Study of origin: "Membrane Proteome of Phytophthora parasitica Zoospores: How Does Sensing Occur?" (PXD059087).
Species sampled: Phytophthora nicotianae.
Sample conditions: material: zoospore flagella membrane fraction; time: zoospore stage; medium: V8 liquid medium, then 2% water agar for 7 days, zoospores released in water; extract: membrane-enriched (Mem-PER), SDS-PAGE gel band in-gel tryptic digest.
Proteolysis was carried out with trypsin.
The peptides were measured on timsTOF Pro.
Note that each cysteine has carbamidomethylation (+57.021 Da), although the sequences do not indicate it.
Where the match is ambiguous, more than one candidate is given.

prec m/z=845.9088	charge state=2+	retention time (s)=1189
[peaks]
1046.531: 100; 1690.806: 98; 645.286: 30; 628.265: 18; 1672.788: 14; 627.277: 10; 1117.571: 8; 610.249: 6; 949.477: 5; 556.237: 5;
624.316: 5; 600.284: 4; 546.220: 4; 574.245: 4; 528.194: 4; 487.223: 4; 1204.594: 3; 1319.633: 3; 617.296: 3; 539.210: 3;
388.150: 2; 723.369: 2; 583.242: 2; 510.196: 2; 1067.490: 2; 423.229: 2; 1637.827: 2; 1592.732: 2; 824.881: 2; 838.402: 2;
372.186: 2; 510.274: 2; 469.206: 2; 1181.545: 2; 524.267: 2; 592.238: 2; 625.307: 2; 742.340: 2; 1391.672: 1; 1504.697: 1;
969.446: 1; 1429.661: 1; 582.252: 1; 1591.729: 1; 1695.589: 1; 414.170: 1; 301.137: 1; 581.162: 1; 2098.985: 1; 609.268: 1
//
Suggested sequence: VSNADSAPPEVNSFTR
Confidence: confident, 99%
Elemental formula: C71H111N21O27 | Monoisotopic mass: 1689.7958 Da | Intensity explained: 83% | Cleavages seen: 11 of 15 | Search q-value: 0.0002
Ions assigned: y9 1046.531; prec 1690.806; b7 645.286; b7-NH3 628.265; b7-H2O 627.277; y10 1117.571; y8 949.477; b6-H2O 556.237; y5 624.316; b6 574.245; b5 487.223; y11 1204.594; y12 1319.633; SNAD internal 388.150; y6 723.369; b11 1067.490; y3 423.229; y15 iso1 1592.732; b4 372.186; y4 510.274; b5-H2O 469.206; b12 1181.545; b8 742.340; y14 1504.697; y15 1591.729